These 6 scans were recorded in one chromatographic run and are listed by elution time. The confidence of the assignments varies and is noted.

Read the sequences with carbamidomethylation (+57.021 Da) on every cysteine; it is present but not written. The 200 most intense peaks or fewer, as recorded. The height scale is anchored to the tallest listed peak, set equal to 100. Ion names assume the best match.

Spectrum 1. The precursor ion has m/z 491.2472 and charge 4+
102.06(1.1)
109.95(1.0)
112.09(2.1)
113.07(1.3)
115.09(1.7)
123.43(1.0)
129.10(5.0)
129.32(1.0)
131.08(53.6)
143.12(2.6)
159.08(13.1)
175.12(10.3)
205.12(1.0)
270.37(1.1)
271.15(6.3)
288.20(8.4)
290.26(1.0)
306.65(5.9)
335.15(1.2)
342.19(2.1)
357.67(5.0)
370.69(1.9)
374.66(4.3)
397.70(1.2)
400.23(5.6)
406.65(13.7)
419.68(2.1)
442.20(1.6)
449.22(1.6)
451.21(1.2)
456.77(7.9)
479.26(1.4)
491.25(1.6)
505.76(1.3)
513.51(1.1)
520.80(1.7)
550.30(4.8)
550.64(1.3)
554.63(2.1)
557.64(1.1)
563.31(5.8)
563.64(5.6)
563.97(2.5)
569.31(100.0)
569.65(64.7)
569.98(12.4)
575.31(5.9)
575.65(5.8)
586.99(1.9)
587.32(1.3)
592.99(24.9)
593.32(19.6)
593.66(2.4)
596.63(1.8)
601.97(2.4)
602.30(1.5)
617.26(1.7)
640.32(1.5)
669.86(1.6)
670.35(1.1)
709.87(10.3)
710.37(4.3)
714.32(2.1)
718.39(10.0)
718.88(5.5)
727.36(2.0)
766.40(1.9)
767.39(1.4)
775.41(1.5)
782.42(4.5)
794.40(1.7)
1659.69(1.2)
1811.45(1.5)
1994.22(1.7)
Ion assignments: R-NH3 immonium = 112.09, a2 = 131.08, b2 = 159.08, y1 = 175.12, internal GGR = 271.15, y2 = 288.20, internal AGGR = 342.19, y8-H3PO4 2+ = 400.23, y8 2+ = 449.22, y3-H2O = 451.21, y9-H3PO4 2+ = 456.77, precursor 4+ = 491.25, y9 2+ = 505.76, y10-H3PO4 2+ = 520.80, b19 3+ = 596.63, y18 3+ = 601.97, y18 3+ isotope = 602.30, y14-H3PO4 2+ = 669.86, b16-H2O 2+ = 709.87, b16-H2O 2+ isotope = 710.37, y15-H3PO4 2+ = 718.39, b16 2+ = 718.88, b9 = 727.36, y15 2+ = 767.39
Best hit: SAGGRPGSGPQLGTGRGT(+79.97)LR
Chance of being right: 55%
Other candidates: SAGGRPGSGPQLGT(+79.97)GRGTLR [40%]

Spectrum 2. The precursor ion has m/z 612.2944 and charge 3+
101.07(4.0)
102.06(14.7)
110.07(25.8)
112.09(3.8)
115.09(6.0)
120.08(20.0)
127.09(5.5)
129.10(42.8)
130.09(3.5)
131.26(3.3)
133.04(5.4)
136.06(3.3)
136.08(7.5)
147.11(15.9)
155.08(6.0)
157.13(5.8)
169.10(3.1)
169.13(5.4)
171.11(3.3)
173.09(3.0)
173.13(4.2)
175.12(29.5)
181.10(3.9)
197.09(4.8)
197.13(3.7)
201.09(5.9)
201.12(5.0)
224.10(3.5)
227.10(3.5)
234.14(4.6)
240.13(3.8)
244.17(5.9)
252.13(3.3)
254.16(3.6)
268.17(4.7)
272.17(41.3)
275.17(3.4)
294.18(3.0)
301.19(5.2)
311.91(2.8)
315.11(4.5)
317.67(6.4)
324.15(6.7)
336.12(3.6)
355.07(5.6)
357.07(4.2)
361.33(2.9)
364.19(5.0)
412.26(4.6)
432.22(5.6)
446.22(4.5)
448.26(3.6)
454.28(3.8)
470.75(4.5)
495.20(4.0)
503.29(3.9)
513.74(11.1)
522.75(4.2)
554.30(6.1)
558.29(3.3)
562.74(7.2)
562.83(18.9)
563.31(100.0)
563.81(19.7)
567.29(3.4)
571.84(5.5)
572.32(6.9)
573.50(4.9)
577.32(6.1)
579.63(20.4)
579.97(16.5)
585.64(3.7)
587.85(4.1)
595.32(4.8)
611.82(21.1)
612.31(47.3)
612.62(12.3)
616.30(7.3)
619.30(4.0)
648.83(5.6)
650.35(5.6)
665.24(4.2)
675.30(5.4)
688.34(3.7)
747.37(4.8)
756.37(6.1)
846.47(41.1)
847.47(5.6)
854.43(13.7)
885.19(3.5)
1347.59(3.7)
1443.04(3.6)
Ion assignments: H immonium = 110.07, R-NH3 immonium = 112.09, F immonium = 120.08, y1-H2O = 129.10, y1-NH3 = 130.09, C(cam) immonium = 133.04, y1 = 147.11, y2 = 244.17, y3 = 301.19, internal GPC = 315.11, b6-H3PO4 2+ = 317.67, b8-H3PO4 2+ = 446.22, y4 = 448.26, b8 2+ = 495.20, b5-H3PO4 = 577.32, precursor-H3PO4 3+ = 579.63, precursor-H3PO4 3+ isotope = 579.97, y6 = 650.35, b5 = 675.30, b14-H3PO4 2+ = 747.37, y8 = 846.47
Best hit: T(+79.97)RSLHGPCPVTTFGPK
Chance of being right: 65%
Other candidates: TRS(+79.97)LHGPCPVTTFGPK [35%]

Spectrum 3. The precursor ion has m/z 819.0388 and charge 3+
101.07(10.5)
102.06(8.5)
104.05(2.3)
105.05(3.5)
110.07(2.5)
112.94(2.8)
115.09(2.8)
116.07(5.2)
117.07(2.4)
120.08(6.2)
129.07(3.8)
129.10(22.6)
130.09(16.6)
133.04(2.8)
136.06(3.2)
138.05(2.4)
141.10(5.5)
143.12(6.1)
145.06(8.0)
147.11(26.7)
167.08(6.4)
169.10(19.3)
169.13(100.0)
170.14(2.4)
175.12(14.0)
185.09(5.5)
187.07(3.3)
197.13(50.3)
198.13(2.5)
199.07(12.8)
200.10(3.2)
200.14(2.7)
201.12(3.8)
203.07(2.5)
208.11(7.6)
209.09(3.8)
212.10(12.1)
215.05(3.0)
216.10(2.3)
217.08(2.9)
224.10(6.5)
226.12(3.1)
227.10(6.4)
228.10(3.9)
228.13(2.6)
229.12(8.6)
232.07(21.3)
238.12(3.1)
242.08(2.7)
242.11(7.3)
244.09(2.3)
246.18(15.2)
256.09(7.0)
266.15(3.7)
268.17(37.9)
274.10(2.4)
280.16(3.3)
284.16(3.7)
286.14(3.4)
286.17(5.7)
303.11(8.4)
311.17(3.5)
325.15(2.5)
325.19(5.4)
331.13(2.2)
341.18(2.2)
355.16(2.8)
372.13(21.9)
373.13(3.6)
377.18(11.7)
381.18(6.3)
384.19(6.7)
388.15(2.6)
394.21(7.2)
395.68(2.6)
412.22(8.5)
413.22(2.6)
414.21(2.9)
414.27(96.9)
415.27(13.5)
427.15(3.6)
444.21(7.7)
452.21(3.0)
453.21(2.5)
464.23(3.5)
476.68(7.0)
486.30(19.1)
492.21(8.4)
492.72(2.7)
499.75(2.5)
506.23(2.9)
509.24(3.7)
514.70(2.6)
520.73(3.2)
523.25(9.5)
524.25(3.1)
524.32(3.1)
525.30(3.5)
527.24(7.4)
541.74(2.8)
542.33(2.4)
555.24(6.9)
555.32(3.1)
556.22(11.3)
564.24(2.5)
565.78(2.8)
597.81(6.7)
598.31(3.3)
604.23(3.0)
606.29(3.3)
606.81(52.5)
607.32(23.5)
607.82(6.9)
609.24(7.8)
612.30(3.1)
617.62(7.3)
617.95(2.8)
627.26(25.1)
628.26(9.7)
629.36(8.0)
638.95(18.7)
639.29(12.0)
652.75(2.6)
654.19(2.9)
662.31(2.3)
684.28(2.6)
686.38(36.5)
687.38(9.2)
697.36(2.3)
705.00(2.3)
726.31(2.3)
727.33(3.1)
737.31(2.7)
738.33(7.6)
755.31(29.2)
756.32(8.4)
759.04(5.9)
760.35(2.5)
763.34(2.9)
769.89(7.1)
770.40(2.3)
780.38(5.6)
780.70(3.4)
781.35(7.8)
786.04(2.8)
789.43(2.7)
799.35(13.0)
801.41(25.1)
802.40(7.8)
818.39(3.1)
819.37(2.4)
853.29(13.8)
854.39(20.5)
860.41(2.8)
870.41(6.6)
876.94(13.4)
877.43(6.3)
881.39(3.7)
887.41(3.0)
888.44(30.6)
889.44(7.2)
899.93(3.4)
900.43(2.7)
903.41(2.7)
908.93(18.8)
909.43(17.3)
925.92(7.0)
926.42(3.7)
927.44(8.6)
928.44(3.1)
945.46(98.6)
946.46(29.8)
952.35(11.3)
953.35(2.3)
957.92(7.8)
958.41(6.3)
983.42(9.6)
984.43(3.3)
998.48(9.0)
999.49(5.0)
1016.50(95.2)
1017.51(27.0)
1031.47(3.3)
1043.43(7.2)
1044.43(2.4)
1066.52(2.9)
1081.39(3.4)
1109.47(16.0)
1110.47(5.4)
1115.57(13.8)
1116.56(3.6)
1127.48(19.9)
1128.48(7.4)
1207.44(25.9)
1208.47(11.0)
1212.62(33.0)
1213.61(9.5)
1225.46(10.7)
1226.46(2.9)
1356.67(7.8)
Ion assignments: a1 = 101.07, E immonium = 102.06, M immonium = 104.05, H immonium = 110.07, y1 = 175.12, b2-H2O = 208.11, b2-NH3 = 209.09, b2 = 226.12, b3 = 325.19, b4-H2O = 394.21, y6 2+ = 395.68, b4 = 412.22, y7 2+ = 444.21, y4 = 486.30, b5-H2O = 523.25, y5-H3PO4 = 555.32, y7-H3PO4 = 789.43, y16-H3PO4 2+ = 860.41, y7 = 887.41, b9-H2O = 903.41, y17-H3PO4 2+ = 908.93, y17-H3PO4 2+ isotope = 909.43, y17-CH4SO 2+ = 925.92, y17-CH4SO 2+ isotope = 926.42, y17 2+ = 957.92, y17 2+ isotope = 958.41
Best hit: QPVSEPPADQVASDM(+15.99)PHS(+79.97)PTLR
Chance of being right: 80%
Other candidates: QPVSEPPADQVAS(+79.97)DM(+15.99)PHSPTLR [10%]

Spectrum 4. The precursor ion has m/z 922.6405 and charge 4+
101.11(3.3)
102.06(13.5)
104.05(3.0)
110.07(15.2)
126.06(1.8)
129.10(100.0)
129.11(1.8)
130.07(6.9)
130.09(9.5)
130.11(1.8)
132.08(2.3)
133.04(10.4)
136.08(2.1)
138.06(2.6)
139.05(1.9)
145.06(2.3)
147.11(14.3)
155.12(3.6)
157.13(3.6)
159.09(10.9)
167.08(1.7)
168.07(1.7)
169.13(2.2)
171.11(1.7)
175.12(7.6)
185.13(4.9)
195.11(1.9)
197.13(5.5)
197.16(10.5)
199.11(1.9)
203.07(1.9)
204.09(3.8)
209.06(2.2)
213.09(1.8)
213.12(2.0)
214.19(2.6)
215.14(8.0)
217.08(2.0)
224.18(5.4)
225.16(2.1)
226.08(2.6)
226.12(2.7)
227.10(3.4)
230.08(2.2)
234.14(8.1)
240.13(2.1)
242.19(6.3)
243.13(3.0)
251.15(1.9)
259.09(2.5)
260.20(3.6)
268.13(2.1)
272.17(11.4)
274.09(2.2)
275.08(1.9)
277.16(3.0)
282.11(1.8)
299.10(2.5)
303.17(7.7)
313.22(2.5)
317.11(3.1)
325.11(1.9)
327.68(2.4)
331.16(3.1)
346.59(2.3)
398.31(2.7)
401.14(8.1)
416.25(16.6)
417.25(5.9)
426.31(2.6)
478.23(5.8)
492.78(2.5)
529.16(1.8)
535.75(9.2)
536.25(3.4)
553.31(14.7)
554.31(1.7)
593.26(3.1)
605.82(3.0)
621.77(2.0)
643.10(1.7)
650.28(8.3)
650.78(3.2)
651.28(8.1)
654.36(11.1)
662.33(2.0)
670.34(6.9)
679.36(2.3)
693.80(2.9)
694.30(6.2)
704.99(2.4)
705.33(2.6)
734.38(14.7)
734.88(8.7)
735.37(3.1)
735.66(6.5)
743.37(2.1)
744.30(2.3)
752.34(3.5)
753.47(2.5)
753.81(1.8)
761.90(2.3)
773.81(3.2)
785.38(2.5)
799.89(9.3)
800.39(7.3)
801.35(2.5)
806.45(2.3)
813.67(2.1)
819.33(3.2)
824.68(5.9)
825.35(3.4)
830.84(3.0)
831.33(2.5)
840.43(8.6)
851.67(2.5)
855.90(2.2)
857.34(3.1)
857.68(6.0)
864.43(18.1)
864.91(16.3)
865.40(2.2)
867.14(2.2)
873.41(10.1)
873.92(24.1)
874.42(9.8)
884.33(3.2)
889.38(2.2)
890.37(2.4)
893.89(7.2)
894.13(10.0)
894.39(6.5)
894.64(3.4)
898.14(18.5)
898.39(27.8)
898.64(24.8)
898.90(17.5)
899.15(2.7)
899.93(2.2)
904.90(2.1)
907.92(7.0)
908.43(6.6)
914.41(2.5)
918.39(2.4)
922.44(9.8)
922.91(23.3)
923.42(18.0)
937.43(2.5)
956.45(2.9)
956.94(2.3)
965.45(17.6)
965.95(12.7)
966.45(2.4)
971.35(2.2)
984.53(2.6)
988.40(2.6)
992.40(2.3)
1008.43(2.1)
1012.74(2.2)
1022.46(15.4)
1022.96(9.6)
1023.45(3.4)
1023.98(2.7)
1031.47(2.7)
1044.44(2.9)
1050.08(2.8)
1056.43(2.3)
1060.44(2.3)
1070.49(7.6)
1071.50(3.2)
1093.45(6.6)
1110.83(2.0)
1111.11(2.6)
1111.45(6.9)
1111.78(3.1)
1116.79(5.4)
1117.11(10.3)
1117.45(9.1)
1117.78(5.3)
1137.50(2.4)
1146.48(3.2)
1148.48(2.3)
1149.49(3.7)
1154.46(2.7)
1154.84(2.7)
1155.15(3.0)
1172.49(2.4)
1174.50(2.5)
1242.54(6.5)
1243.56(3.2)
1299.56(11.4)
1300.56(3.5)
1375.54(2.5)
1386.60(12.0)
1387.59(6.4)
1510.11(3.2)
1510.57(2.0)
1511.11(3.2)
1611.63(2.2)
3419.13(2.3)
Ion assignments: a1 = 101.11, E immonium = 102.06, M immonium = 104.05, H immonium = 110.07, y1-H2O = 129.10, R immonium = 129.11, y1-NH3 = 130.09, C(cam) immonium = 133.04, internal SG = 145.06, y1 = 147.11, internal IA-CO = 157.13, W immonium = 159.09, internal IA = 185.13, internal PE-CO = 199.11, internal SD = 203.07, a2 = 214.19, internal LE-CO = 215.14, internal ES = 217.08, b2-H2O = 224.18, b2-NH3 = 225.16, internal PE = 227.10, internal DN = 230.08, y2 = 234.14, b2 = 242.19, internal LE = 243.13, internal HL = 251.15, internal EE = 259.09, internal NC = 275.08, y5-H3PO4 2+ = 277.16, internal SDN-H2O = 299.10, y3-H3PO4 = 303.17, b3 = 313.22, internal SDN = 317.11, y6-H3PO4 2+ = 327.68, a4 = 398.31, y3 = 401.14, y4-H3PO4 = 416.25, y4-H3PO4 isotope = 417.25, b4 = 426.31, y8-H3PO4 2+ = 478.23, b9 2+ = 492.78, y9-H3PO4 2+ = 535.75, y9-H3PO4 2+ isotope = 536.25, y5-H3PO4 = 553.31, y5-H3PO4 isotope = 554.31, y10-H3PO4 2+ = 593.26, b11 2+ = 605.82, y11-H3PO4 2+ = 621.77, y12-H3PO4 2+ = 650.28, y12-H3PO4 2+ isotope = 650.78, y6-H3PO4 = 654.36, b12 2+ = 670.34, y13-H3PO4 2+ = 693.80, b13 2+ = 734.38, b13 2+ isotope = 734.88, y6 = 752.34, y14-H3PO4 2+ = 773.81, b14 2+ = 799.89, y15-H3PO4 2+ = 830.84, y7-H3PO4 = 840.43, b15-NH3 2+ = 855.90, b15 2+ = 864.43, precursor-H3PO4 4+ = 898.14, precursor-H3PO4 4+ isotope = 898.39, precursor-H3PO4 4+ 2nd isotope = 898.64, precursor-H3PO4 4+ 3rd isotope = 898.90, b16 2+ = 907.92, b16 2+ isotope = 908.43, precursor-NH3 4+ = 918.39, b17-H2O 2+ = 956.45, b17-NH3 2+ = 956.94, b17 2+ = 965.45, b17 2+ isotope = 965.95, b17 2+ 2nd isotope = 966.45, b9 = 984.53, b18 2+ = 1022.46, b18 2+ isotope = 1022.96, y9-H3PO4 = 1070.49, y9-H3PO4 isotope = 1071.50, b20-NH3 2+ = 1137.50, b21 2+ = 1174.50, y11-H3PO4 = 1242.54, y12-H3PO4 = 1299.56, y12-H3PO4 isotope = 1300.56, b25 2+ = 1375.54, y13-H3PO4 = 1386.60, b27-H2O 2+ = 1510.11
Best hit: KIALESEGRPEEQMESDNCSGGDDDWTHLS(+79.97)SK
Chance of being right: 95%

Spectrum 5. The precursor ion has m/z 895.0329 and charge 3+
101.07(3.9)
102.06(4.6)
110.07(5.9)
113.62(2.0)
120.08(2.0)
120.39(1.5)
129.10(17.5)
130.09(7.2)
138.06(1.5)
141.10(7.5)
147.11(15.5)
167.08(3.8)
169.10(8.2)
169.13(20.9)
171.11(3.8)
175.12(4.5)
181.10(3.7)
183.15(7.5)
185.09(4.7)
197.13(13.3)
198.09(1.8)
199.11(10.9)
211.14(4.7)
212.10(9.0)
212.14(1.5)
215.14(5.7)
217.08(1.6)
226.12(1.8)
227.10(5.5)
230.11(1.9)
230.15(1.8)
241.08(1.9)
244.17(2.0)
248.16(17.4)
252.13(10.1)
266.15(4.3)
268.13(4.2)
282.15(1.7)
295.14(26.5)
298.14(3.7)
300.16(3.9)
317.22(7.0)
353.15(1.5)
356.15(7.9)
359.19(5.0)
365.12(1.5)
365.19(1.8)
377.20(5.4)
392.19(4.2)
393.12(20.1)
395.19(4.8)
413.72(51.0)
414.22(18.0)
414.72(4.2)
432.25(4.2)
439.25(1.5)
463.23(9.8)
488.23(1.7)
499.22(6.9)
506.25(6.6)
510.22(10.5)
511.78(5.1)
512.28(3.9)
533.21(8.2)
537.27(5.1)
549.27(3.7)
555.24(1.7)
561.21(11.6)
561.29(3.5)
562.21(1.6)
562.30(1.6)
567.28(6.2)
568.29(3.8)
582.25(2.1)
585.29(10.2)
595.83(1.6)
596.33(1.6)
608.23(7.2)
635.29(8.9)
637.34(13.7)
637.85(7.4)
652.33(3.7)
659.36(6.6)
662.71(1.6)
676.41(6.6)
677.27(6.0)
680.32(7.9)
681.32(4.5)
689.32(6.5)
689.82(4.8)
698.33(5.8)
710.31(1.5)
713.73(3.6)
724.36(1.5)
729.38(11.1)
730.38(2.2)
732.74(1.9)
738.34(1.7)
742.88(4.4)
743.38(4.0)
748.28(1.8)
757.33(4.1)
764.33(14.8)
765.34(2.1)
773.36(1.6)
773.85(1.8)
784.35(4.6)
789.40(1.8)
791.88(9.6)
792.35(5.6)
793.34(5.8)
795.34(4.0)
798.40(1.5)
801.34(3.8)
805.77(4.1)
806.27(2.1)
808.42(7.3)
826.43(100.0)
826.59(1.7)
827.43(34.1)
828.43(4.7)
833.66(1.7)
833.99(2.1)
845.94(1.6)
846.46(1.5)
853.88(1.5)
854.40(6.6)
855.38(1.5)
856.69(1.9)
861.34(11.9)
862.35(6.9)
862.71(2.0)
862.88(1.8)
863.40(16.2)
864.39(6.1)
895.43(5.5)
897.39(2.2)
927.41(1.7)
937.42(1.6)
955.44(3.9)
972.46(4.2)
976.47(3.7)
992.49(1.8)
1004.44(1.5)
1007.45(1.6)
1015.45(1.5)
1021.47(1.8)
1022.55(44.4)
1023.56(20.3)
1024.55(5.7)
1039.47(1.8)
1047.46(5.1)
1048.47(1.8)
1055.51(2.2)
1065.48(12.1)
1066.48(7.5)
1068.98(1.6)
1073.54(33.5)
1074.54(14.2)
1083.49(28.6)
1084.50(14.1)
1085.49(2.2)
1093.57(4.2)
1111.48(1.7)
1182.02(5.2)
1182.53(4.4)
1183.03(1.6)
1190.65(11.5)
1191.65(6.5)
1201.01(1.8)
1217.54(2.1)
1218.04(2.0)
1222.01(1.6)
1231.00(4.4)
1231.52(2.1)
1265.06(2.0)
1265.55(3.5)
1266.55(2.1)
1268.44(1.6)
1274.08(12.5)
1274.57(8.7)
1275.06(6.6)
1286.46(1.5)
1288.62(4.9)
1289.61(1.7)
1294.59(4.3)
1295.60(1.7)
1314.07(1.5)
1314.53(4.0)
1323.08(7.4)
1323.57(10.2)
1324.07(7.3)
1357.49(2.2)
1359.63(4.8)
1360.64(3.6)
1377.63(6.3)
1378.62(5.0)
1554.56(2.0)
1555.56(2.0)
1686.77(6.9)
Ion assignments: Q immonium = 101.07, E immonium = 102.06, H immonium = 110.07, y1-H2O = 129.10, y1-NH3 = 130.09, y1 = 147.11, a3 = 212.14, y2-H2O = 230.15, y2 = 248.16, y3-H2O = 359.19, y3 = 377.20, y4-H2O = 488.23, y4 = 506.25, y9 2+ = 537.27, b11 2+ = 662.71, b13-H2O 2+ = 732.74, y6 = 764.33, y6 isotope = 765.34, b14 2+ = 805.77, b14 2+ isotope = 806.27, y7 = 863.40, y7 isotope = 864.39, y9 = 1073.54, y9 isotope = 1074.54, y21-H3PO4 2+ = 1222.01, y11 = 1288.62
Best hit: AAPEEHDS(+79.97)PT(+79.97)EASQPIVEEEETK
Chance of being right: 50%
Other candidates: AAPEEHDS(+79.97)PTEAS(+79.97)QPIVEEEETK [35%]

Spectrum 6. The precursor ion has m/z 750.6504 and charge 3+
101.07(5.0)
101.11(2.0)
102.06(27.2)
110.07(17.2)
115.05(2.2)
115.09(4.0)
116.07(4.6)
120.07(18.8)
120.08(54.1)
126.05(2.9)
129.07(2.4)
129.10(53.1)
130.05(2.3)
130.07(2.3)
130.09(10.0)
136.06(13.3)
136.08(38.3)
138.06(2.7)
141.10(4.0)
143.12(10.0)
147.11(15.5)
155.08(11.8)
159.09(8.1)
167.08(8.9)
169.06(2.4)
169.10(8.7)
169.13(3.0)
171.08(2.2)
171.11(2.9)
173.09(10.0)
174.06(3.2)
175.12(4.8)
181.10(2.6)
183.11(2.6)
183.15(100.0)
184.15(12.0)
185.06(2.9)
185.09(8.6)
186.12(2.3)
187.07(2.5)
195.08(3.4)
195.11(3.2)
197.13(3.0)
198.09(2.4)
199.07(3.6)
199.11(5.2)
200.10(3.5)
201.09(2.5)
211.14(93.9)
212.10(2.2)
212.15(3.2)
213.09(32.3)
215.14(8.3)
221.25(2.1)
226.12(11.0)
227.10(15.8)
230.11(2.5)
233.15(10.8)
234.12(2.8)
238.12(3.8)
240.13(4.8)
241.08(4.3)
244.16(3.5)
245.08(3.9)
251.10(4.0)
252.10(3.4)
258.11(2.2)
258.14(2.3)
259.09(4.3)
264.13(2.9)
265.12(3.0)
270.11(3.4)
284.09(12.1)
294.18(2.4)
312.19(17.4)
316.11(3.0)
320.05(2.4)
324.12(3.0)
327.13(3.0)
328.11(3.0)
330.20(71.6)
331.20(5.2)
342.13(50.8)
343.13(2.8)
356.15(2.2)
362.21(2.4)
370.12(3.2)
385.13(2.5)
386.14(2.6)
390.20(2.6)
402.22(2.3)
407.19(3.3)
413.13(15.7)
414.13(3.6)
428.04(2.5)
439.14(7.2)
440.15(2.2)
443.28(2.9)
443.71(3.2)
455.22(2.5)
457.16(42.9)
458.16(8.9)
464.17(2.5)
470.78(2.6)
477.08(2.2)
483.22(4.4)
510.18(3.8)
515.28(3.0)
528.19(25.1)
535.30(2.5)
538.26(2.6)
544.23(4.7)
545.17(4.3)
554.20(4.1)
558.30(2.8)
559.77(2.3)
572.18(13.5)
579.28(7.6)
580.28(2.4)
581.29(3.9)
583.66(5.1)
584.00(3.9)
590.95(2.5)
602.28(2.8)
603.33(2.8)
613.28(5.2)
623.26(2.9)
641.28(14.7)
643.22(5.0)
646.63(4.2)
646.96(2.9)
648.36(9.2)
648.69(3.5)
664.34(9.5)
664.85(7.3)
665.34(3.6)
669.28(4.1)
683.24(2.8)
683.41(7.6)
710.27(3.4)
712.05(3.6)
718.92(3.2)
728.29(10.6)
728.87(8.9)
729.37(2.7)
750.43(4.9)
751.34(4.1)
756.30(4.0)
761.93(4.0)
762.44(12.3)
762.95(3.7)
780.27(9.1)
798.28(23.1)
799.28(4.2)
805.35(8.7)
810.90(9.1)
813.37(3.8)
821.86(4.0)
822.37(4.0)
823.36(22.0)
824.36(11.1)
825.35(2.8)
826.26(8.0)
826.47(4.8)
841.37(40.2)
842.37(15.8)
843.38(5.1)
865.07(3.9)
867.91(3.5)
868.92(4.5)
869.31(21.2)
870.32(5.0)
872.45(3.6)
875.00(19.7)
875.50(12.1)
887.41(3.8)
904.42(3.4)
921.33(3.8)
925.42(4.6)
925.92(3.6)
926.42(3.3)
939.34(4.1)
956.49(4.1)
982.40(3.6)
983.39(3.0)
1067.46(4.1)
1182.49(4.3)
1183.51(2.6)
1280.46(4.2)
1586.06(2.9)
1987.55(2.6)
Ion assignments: y1-H2O = 102.06, y1 = 120.07, b2-H2O = 155.08, b2 = 173.09, b3-H2O = 212.10, y2-H2O = 215.14, b3 = 230.11, y2 = 233.15, y3-H2O = 312.19, internal EDA = 316.11, internal PED-H2O = 324.12, internal DPD = 328.11, y3 = 330.20, y3 isotope = 331.20, internal PED = 342.13, internal PED isotope = 343.13, y4 = 443.28, internal EDPD = 457.16, internal EDPD isotope = 458.16, internal PDEDA = 528.19, b7 = 544.23, internal PDEDAI = 641.28, b9-H3PO4 = 728.29, b9 = 826.26, b10-H3PO4 = 841.37, b10-H3PO4 isotope = 842.37, b10-H3PO4 2nd isotope = 843.38, b10-H2O = 921.33, b10 = 939.34, b12-H3PO4 = 1067.46, b13-H3PO4 = 1182.49, b13 = 1280.46
Best hit: ATGEGGAS(+79.97)DLPEDPDEDAIPIT
Chance of being right: 90%

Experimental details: Sample source (organism): Homo sapiens. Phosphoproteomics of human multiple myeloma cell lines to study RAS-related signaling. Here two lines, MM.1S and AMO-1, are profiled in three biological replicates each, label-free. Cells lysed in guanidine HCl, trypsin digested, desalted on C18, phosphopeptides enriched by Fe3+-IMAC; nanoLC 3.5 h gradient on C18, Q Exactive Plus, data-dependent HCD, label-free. Conditions of this sample: health: multiple myeloma; strain: AMO-1; extract: phosphopeptide enrichment (Fe3+-IMAC). Digest: trypsin. Spectra from Q Exactive Plus, fragmentation method HCD.